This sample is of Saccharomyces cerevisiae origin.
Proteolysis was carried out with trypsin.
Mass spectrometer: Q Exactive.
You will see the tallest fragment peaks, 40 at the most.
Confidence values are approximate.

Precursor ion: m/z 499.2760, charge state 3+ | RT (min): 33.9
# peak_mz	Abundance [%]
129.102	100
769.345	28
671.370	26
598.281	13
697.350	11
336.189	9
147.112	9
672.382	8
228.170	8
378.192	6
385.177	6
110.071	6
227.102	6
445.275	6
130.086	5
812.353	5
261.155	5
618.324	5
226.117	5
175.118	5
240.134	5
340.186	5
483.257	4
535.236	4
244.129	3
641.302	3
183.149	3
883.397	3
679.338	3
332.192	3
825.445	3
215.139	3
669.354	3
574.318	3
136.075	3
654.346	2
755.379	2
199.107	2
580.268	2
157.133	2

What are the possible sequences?
[Gln->pyro-Glu]-QKKDDVKPELANK
ID confidence: confident, 99%

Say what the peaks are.
ion	m/z
y1	147.112
y2	261.155
y3	332.192
y4	445.275
y5	574.318
y6	671.370
y6++	336.189
b2	240.134
b4	483.257
b5	598.281
b6	697.350
b7	825.445
y1-H2O	129.102
y1-NH3	130.086
y2-NH3	244.129
y6-NH3	654.346
b5-H2O	580.268
b6-H2O	679.338
a6	669.354
int PEL	340.186

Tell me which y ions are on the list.
y1, y2, y3, y4, y5 and y6.